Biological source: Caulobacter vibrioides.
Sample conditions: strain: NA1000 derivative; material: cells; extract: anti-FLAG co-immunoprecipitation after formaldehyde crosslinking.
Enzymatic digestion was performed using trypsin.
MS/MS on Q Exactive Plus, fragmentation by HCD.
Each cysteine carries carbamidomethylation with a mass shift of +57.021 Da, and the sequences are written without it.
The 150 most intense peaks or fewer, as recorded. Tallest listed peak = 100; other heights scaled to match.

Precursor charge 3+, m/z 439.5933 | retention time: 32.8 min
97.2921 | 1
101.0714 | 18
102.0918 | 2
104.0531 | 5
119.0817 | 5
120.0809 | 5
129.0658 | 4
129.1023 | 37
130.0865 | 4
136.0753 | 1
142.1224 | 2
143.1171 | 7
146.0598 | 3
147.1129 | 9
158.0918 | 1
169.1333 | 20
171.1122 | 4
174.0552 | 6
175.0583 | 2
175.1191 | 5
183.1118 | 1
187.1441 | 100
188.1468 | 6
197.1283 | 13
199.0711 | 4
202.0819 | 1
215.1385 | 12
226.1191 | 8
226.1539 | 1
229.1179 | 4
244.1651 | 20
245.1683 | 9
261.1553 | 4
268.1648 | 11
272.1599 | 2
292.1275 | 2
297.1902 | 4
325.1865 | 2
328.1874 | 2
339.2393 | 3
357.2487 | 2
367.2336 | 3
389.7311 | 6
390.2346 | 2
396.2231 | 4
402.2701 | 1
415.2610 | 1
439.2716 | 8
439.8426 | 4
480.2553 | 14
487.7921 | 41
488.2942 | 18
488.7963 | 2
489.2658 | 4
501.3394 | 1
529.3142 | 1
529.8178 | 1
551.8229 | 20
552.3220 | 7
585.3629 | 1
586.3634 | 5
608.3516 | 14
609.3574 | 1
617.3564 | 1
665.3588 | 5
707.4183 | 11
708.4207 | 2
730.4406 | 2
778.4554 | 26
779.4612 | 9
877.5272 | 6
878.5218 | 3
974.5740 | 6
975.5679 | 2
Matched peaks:
y1	175.1191
y4	480.2553
y5	608.3516
y6	707.4183
y7	778.4554
y7++	389.7311
y8	877.5272
y9	974.5740
y9++	487.7921
y11++	551.8229
b2	215.1385
b3	272.1599
y1-NH3	158.0918
b2-H2O	197.1283
b4-H2O	325.1865
a2	187.1441
a3	244.1651
int(GA-CO)	101.0714
int(GA)	129.0658
int(LG-CO)	143.1171
int(LG)	171.1122
int(GAP)	226.1191
int(APV)	268.1648
int(PVAV)	367.2336
imm(F)	120.0809
a2 iso1	188.1468
y7++ iso1	390.2346
y9++ iso1	488.2942
y9++ iso2	488.7963
y11++ iso1	552.3220
y5 iso1	609.3574
y6 iso1	708.4207
y7 iso1	779.4612
Best candidate: TLGAPVAVKGFTR [near certain, 99%]
Modified residues: none
Calculated monoisotopic mass: 1315.7612 Da
Mass error: -2.4 ppm
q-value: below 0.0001
Observed mass: 1315.758 Da
Stretches of unproven order: T1-L2, G10-T12
Apparently also in the isolation window: MKLDVIKLDGGK/3 at m/z 439.59, with y1 147.1129, y3 261.1553, y5 489.2658, y6 617.3564, y7 730.4406